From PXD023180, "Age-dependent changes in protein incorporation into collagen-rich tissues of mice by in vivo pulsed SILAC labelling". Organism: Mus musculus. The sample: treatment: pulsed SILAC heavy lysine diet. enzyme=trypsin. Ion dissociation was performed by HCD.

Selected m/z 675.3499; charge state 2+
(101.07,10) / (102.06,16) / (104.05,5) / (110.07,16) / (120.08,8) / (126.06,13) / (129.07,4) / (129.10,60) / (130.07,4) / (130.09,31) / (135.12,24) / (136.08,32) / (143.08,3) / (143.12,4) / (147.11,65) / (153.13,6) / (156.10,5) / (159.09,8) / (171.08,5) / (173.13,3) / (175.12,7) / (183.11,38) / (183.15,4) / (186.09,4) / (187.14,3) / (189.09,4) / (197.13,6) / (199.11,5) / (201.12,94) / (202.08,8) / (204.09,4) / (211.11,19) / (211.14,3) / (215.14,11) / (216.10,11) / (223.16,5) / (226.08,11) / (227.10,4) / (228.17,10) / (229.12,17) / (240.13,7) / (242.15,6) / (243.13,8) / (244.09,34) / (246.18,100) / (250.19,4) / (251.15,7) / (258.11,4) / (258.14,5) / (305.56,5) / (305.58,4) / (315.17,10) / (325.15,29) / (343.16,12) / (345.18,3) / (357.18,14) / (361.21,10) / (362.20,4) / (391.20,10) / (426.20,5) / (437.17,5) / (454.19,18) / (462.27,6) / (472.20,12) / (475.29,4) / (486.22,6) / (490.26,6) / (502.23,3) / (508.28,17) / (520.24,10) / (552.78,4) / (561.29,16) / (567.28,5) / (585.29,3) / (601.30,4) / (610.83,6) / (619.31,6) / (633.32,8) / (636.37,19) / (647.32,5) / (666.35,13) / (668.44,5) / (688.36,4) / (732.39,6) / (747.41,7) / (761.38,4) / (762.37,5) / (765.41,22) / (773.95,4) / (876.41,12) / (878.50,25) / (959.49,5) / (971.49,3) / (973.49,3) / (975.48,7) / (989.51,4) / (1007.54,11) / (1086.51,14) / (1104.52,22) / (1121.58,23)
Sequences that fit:
1. EVNELEKFDVK - 0.99
Modifications: none; Intensity explained: 69%; Protein's organism: Mus musculus; Neutral mass: 1348.685 Da; Order taken from the database: none
Marked peaks:
102.06 → a1+
120.08 → Imm-F
129.10 → y1-H2O+
130.09 → y1-NH3+
147.11 → y1+
201.12 → a2+
211.11 → b2-H2O+
215.14 → int EL-CO
216.10 → int NE-CO
226.08 → int NE-H2O
228.17 → y2-H2O+
229.12 → b2+
240.13 → int EK-H2O
243.13 → int EL
244.09 → int NE
246.18 → y2+
258.14 → int EK
315.17 → a3+
325.15 → b3-H2O+
343.16 → b3+
357.18 → int NEL
361.21 → y3+
391.20 → int KFD
454.19 → b4-H2O+
472.20 → b4+
486.22 → int NELE
490.26 → y4-H2O+
508.28 → y4+
520.24 → int EKFD
552.78 → y9-NH3++
561.29 → y9++
567.28 → b5-H2O+
585.29 → b5+
610.83 → y10++
636.37 → y5+
666.35 → precursor-H2O++
747.41 → y6-H2O+
765.41 → y6+
878.50 → y7+
971.49 → b8-H2O+
1007.54 → y8+
1086.51 → b9-H2O+
1104.52 → b9+
1121.58 → y9+